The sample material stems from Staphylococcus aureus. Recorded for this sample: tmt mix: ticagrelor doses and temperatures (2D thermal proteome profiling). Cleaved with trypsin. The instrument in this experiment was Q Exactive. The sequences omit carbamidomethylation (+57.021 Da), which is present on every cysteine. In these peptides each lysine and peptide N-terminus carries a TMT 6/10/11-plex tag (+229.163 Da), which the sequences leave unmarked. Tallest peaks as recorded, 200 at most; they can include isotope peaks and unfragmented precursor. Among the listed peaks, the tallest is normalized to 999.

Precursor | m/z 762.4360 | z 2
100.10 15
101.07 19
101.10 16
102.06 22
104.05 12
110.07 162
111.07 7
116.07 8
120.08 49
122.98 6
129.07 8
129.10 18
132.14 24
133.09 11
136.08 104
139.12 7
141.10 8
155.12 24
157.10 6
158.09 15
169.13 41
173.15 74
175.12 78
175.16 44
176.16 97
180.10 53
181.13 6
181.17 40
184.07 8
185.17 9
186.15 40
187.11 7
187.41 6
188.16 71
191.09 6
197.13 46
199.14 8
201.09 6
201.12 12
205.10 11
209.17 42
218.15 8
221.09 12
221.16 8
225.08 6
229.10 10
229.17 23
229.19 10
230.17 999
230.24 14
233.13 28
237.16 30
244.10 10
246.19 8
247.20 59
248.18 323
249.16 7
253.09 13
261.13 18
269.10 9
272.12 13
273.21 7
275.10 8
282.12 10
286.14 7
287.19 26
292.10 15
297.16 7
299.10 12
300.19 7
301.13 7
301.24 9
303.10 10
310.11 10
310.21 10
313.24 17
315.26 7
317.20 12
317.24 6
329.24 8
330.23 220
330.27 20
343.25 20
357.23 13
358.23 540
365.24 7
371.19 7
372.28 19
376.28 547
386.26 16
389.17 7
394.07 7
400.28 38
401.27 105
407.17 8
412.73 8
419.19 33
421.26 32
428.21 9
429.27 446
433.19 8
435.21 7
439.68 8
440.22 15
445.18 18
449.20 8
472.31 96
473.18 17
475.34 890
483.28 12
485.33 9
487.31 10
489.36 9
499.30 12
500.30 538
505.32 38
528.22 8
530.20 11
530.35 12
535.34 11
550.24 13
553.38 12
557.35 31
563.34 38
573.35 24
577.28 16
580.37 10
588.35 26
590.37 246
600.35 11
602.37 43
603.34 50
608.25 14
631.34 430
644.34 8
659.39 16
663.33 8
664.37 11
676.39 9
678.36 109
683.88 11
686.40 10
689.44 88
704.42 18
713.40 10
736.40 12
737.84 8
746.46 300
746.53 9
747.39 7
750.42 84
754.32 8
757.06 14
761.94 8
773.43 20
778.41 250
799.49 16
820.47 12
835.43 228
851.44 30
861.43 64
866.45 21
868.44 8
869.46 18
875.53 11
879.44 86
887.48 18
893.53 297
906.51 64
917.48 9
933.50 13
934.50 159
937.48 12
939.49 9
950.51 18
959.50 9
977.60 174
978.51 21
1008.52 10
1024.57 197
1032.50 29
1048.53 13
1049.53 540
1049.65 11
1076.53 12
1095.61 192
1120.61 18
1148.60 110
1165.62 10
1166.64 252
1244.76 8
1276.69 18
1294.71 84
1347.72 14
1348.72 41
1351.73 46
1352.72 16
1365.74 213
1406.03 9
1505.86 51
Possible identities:
1. QAAMFGVDVK, probability 99%
Theoretical neutral mass: 1522.8583 Da
Explained intensity: 67%
Bonds covered: 9 of 9
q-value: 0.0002
Matched peaks: 101.07 [imm(Q)] | 104.05 [imm(M)] | 120.08 [imm(F)] | 129.10 [int(GV-CO)] | 157.10 [int(GV)] | 205.10 [int(FG)] | 230.17 [intact tag] | 272.12 [int(GVD)] | 330.23 [a1] | 358.23 [b1] | 371.19 [int(GVDV)] | 376.28 [y1] | 401.27 [a2] | 407.17 [int(AMFG)] | 419.19 [int(FGVD)] | 429.27 [b2] | 435.21 [int(MFGV)] | 472.31 [a3] | 475.34 [y2] | 483.28 [b3-NH3] | 500.30 [b3] | 573.35 [y3-NH3] | 590.37 [y3] | 631.34 [b4] | 689.44 [y4] | 746.46 [y5] | 750.42 [a5] | 778.41 [b5] | 835.43 [b6] | 875.53 [y6-H2O] | 893.53 [y6] | 906.51 [a7] | 917.48 [b7-NH3] | 934.50 [b7] | 1024.57 [y7] | 1032.50 [b8-NH3] | 1049.53 [b8] | 1095.61 [y8] | 1120.61 [a9] | 1148.60 [b9] | 1166.64 [y9]